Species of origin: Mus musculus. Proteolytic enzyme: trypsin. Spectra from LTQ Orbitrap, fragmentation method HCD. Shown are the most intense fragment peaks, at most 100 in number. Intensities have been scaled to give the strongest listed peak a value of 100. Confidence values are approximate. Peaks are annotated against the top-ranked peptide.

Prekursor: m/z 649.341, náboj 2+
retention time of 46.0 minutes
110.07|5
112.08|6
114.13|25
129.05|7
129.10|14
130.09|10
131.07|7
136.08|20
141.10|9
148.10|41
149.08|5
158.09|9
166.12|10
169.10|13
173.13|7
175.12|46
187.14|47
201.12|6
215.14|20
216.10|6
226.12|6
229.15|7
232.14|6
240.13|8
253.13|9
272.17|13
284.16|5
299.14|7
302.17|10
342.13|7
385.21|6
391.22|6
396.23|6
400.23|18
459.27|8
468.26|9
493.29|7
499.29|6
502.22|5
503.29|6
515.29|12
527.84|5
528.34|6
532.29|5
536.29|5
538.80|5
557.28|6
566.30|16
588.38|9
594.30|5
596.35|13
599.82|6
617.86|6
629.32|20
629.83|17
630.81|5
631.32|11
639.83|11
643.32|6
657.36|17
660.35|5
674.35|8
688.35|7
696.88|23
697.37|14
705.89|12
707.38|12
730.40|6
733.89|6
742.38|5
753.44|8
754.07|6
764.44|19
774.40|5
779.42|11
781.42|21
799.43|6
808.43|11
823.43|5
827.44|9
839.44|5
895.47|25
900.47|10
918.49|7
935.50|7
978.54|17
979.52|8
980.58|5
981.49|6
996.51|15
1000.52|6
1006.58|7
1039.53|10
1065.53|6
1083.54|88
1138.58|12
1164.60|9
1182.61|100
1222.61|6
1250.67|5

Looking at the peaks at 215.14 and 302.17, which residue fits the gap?
gap=87.03; residue=serine (S); residue mass=87.03

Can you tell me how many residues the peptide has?
12 residues long.

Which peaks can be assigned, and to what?
- y1-17, 158.09
- y1, 175.12
- a2, 187.14
- b2, 215.14
- y2, 232.14
- b3-18, 284.16
- b3, 302.17
- b4-18, 385.21
- y4, 459.27
- y6, 707.38
- y7, 808.43
- y8, 895.47
- y9, 996.51
- y10-18, 1065.53
- y10, 1083.54
- y11-18, 1164.60
- y11, 1182.61

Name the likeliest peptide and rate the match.
  (+28.03)-SVSTSTTFVQGR (prob. 90%)

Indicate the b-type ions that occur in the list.
b2 and b3.

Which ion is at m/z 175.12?
That peak, m/z 175.12, is y1: the last residue (R), charge 1+.